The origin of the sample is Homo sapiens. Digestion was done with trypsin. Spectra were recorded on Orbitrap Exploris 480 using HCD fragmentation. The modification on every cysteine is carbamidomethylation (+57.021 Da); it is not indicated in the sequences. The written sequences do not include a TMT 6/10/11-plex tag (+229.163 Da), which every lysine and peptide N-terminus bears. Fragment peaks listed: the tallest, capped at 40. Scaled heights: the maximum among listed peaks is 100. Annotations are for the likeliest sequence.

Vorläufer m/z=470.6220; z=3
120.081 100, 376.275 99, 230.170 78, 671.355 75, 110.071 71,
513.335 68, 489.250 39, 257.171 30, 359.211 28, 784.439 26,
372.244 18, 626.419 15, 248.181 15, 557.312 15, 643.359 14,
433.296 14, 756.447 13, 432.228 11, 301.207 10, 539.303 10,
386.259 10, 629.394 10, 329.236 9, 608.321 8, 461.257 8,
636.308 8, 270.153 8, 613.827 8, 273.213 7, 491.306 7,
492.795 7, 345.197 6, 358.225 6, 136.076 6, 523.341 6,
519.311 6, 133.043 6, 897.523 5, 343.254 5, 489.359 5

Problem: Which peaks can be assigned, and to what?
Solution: y1 +K 376.275 | y2 +H 513.335 | y2 2+ 257.171 | y3 +L 626.419 | b1 +E 359.211 | b3 +PT 557.312 | b4 +N 671.355 | b5 +L 784.439 | b6 +L 897.523 | b3-H2O 539.303 | a4 643.359 | a5 756.447 | imm H 110.071 | cleaved tag 230.170

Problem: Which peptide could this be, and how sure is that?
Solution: EPTNLLHK (0.99)

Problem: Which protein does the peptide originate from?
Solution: Extracellular matrix protein 2 (ECM2, O94769), residues 186 to 193.